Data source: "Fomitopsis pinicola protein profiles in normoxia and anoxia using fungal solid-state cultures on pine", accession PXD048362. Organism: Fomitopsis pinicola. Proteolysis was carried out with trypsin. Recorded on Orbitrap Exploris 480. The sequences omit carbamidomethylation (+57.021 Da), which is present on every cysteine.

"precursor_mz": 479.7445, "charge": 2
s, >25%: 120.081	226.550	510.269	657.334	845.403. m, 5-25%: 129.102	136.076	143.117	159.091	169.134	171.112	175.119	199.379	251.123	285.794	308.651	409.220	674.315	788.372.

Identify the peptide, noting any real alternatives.
LGMFTYAR (almost certain)

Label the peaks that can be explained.
ion	m/z
y1 +R	175.119
y3 +YA	409.220
y4 +T	510.269
y5 +F	657.334
y6 +M	788.372
y7 +G	845.403
b2 +LG	171.112
a2	143.117
F immonium	120.081
Y immonium	136.076

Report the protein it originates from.
Flavin reductase like domain-containing protein (DAEQUDRAFT_649708, A0A165PID6, Daedalea quercina), residues 232 to 239 (not unique: other genes encoding it, 1).

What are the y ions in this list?
y1, y3, y4, y5, y6 and y7.

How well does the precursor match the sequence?
Error +0.2 ppm vs. calculated m/z 479.7444.